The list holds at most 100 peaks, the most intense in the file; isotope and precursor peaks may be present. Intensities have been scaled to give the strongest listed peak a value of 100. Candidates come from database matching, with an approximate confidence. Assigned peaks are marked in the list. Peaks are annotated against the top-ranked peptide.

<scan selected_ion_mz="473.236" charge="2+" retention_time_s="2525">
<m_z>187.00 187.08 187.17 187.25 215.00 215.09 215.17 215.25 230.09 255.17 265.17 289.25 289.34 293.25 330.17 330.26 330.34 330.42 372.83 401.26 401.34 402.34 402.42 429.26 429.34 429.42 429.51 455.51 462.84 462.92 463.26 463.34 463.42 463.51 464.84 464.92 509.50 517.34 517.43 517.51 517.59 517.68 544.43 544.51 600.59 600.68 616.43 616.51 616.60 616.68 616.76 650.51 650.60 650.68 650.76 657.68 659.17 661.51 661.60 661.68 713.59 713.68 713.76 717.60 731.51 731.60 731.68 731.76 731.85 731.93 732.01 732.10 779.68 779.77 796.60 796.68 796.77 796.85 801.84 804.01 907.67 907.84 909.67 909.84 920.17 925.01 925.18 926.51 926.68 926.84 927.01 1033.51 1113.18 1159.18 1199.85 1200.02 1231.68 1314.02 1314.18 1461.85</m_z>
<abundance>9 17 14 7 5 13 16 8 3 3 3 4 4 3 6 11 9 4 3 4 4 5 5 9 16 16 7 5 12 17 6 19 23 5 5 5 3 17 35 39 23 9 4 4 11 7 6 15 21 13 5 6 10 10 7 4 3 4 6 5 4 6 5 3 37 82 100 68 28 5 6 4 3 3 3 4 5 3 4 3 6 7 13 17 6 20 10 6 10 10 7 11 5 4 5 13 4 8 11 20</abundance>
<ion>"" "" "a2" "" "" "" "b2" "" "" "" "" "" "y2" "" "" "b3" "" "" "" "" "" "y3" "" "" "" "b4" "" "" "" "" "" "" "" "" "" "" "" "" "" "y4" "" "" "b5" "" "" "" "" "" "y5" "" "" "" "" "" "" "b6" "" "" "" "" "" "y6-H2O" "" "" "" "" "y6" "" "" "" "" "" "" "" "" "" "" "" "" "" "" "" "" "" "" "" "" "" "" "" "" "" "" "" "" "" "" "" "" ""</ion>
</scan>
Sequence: DVDVDLNR (tentative)
Measured neutral mass: 944.457 Da

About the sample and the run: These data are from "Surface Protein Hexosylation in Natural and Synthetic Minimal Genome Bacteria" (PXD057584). The study covers Mycoplasmoides genitalium G37 and Mycoplasma mycoides subsp. capri str. GM12. Sample details: strain: JCVI-Syn3A; material: membrane-enriched cell fraction; genotype: synthetic minimal genome; medium: SP4 medium with 3 mg/mL maltose; time: stationary phase; extract: trypsin/Lys-C digest, C18 cleanup. The sample was digested using trypsin. These spectra were measured on LTQ Orbitrap Velos Pro. Fragment m/z values are accurate only to about 0.5.